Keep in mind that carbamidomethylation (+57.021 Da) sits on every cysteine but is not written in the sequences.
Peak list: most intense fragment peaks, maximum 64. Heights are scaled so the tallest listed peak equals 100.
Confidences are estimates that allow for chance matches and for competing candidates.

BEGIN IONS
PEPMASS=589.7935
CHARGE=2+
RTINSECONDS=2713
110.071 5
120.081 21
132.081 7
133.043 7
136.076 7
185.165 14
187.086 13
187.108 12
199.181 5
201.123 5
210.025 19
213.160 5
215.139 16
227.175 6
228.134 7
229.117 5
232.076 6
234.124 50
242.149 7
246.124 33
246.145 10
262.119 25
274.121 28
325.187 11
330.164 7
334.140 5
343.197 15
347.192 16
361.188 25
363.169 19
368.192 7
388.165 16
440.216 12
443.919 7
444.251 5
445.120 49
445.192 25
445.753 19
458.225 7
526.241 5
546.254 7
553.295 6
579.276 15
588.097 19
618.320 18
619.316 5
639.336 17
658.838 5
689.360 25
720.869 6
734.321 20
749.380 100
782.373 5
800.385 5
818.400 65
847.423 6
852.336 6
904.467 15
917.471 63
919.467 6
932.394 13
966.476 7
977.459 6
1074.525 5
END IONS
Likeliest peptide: NFVEASDQIR
Chance of being right: 0.75
Ion assignments: 120.081 = F immonium, 234.124 = a2, 262.119 = b2, 361.188 = b3, 618.320 = y5, 689.360 = y6, 800.385 = y7-H2O, 818.400 = y7, 917.471 = y8

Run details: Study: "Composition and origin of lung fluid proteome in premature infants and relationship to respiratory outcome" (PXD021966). Species of origin: Homo sapiens. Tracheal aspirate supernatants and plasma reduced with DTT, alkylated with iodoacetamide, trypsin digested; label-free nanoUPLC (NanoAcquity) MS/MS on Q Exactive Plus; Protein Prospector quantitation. Recorded for this sample: material: tracheal aspirate; clinical group: intubated premature infant with lung injury. The digesting enzyme was trypsin. Fragment ions were generated by HCD.